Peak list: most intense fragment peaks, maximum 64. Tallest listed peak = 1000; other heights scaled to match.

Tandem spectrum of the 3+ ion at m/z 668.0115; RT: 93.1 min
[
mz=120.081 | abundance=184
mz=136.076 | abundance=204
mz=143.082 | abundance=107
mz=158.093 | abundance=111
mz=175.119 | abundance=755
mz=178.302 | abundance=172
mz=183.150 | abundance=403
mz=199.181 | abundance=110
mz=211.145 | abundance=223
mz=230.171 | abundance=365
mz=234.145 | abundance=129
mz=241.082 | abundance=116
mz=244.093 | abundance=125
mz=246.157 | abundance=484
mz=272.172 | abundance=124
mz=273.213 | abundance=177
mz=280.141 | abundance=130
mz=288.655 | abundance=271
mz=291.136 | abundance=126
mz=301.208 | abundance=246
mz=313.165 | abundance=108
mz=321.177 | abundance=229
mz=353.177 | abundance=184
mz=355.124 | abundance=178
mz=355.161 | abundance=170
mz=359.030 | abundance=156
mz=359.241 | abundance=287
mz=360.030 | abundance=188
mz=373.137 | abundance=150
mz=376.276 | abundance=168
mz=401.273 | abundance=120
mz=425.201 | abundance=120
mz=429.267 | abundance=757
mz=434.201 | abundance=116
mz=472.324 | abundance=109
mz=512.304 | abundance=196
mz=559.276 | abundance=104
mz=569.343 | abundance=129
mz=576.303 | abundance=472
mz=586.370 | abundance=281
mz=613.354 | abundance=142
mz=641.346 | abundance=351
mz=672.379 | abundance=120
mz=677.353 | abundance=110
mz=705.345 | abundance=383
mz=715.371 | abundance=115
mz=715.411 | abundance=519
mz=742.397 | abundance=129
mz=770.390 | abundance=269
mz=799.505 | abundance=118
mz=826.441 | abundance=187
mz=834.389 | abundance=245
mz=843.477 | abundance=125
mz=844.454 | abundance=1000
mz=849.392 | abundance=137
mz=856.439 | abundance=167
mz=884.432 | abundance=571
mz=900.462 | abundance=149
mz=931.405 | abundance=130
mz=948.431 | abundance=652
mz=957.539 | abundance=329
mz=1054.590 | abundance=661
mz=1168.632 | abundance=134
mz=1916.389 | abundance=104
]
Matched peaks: 175.119 is y1 +R | 246.157 is y2 +A | 359.241 is y3 +L | 472.324 is y4 +I | 586.370 is y5 +N | 715.411 is y6 +E | 844.454 is y7 +E | 957.539 is y8 +L | 1054.590 is y9 +P | 1168.632 is y10 +N | 301.208 is b1 +[+229.1629]-A | 429.267 is b2 +Q | 576.303 is b3 +M[+15.9949] | 705.345 is b4 +E | 834.389 is b5 +E | 948.431 is b6 +N | 158.093 is y1-NH3 | 569.343 is y5-NH3 | 826.441 is y7-H2O | 512.304 is b3-CH4SO | 559.276 is b3-NH3 | 641.346 is b4-CH4SO | 770.390 is b5-CH4SO | 884.432 is b6-CH4SO | 931.405 is b6-NH3 | 273.213 is a1 | 401.273 is a2 | 677.353 is a4 | 183.150 is internal PL-CO | 211.145 is internal PL | 244.093 is internal EN | 355.124 is internal EEN-H2O | 373.137 is internal EEN | 230.171 is tag ion
Suggested sequence: [+229.1629]-AQM[+15.9949]EENPLEENILAR
ID confidence: 99%
Mods: a TMT 6/10/11-plex tag on the N-terminus and oxidation on M3 | Calculated mass: 2001.0040 Da | Matched intensity: 72% | Bond coverage: 14 of 14 | From protein: Ankyrin repeat and IBR domain-containing protein 1 (Ankib1, Q6ZPS6) | Species: Mus musculus | Order not fixed by the main ion series: none

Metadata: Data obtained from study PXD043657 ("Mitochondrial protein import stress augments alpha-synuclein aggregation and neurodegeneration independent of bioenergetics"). Species sampled: Mus musculus. Digestion of the proteins employed trypsin. MS/MS acquired on Orbitrap Fusion Lumos.